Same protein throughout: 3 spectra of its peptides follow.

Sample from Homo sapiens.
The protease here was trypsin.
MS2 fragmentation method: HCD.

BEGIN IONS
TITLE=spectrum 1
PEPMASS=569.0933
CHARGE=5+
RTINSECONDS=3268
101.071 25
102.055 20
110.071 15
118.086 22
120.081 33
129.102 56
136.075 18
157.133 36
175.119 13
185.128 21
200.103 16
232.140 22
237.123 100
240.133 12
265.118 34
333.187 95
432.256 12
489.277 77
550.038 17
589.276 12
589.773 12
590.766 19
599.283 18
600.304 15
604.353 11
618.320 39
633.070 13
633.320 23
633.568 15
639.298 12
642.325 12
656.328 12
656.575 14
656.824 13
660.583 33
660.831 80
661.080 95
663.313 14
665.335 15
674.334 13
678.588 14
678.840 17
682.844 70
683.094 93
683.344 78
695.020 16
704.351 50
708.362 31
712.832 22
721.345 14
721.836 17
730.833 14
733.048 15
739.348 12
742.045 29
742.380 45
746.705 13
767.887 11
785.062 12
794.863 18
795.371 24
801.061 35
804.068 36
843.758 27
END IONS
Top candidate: LAQKYDHQREQELREWIEGVTGR
Estimated probability: 0.99
Fragment assignments: 175.119 y1 +R, 232.140 y2 +G, 333.187 y3 +T, 432.256 y4 +V, 489.277 y5 +G, 618.320 y6 +E, 708.362 y17^3, 746.705 y18^3 +D, 801.061 y19^3 +Y, 843.758 y20^3 +K, 185.128 b2 +LA, 642.325 b15^3, 704.351 b16^3 +W, 742.045 b17^3 +I, 785.062 b18^3 +E, 804.068 b19^3 +G, 600.304 y6-H2O, 157.133 a2, 101.071 imm. Q, 102.055 imm. E, 110.071 imm. H, 136.075 imm. Y, 742.380 b17^3 M+1

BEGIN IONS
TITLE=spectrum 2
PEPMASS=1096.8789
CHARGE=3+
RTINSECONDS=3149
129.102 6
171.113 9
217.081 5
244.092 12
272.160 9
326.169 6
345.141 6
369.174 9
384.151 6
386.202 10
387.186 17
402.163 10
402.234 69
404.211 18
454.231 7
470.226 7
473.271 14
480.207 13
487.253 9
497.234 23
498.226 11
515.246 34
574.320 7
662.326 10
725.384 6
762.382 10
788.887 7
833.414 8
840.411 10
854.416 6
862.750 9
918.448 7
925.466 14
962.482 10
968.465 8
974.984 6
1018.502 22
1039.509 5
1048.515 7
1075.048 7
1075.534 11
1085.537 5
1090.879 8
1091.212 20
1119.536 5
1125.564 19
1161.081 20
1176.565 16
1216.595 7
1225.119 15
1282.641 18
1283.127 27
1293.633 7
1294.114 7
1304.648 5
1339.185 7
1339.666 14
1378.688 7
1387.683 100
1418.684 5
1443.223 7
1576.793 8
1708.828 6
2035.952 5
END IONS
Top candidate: LGTDQPLDQATISLQMGTNKGASQAGMTAPGTK
Estimated probability: 0.99
Fragment assignments: 402.234 y4, 473.271 y5 +A, 574.320 y6 +T, 762.382 y8 +GM, 833.414 y9 +A, 1048.515 y11 +SQ, 1119.536 y12 +A, 1176.565 y13 +G, 1304.648 y14 +K, 1418.684 y15 +N, 1576.793 y17 +GT, 788.887 y17^2, 854.416 y18^2 +M, 918.448 y19^2 +Q, 974.984 y20^2 +L, 2035.952 y21 +S, 1018.502 y21^2, 1075.048 y22^2 +I, 1125.564 y23^2 +T, 1161.081 y24^2 +A, 1225.119 y25^2 +Q, 1282.641 y26^2 +D, 1339.185 y27^2 +L, 1387.683 y28^2 +P, 171.113 b2 +LG, 272.160 b3 +T, 387.186 b4 +D, 515.246 b5 +Q, 725.384 b7 +PL, 840.411 b8 +D, 968.465 b9 +Q, 1039.509 b10 +A, 1085.537 b21^2, 129.102 y1-H2O, 1216.595 y25-NH3^2, 1378.688 y28-H2O^2, 1443.223 y29-NH3^2, 369.174 b4-H2O, 497.234 b5-H2O, 498.226 b5-NH3, 487.253 a5, 1090.879 precursor-H2O^3, 1091.212 precursor-NH3^3, 217.081 internal TD, 244.092 internal DQ, 326.169 internal PLD, 345.141 internal TDQ, 402.163 internal GTDQ, 454.231 internal DQPL

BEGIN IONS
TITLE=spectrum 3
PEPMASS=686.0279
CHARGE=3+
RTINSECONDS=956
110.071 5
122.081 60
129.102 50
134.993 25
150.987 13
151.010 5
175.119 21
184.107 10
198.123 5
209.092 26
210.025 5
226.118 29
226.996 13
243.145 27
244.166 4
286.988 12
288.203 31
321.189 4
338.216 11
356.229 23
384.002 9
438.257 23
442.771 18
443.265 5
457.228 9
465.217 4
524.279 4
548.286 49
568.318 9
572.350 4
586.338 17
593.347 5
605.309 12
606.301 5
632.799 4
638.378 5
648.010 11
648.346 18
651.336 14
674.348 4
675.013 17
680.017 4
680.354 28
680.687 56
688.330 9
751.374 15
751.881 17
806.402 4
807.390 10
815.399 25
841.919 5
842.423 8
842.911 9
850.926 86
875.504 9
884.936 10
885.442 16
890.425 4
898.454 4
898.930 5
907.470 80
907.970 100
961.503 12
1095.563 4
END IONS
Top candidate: NKLAQKYDHQREQELR
Estimated probability: 0.99
Fragment assignments: 175.119 y1 +R, 288.203 y2 +L, 674.348 y5 +EQE, 1095.563 y8 +HQR, 548.286 y8^2, 751.374 y11^2 +KYD, 815.399 y12^2 +Q, 850.926 y13^2 +A, 907.470 y14^2 +L, 648.010 y15^3 +K, 243.145 b2 +NK, 356.229 b3 +L, 961.503 b8, 884.936 b14^2, 806.402 y12-H2O^2, 841.919 y13-H2O^2, 842.423 y13-NH3^2, 898.454 y14-H2O^2, 226.118 b2-NH3, 338.216 b3-H2O, 605.309 b10-NH3^2, 680.017 precursor-H2O^3, 680.354 precursor-NH3^3, 110.071 imm. H, 648.346 y15^3 M+1, 680.687 precursor-NH3^3 M+1, 751.881 y11^2 M+1, 885.442 b14^2 M+1, 907.970 y14^2 M+1

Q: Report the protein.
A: Calponin-1 (CNN1, P51911).

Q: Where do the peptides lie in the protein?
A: NKLAQKYDHQREQELR (20-35), LAQKYDHQREQELREWIEGVTGR (22-44), LGTDQPLDQATISLQMGTNKGASQAGMTAPGTK (193-225).

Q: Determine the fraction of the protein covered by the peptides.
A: The coverage comes to 58 of 297 residues, or 20%.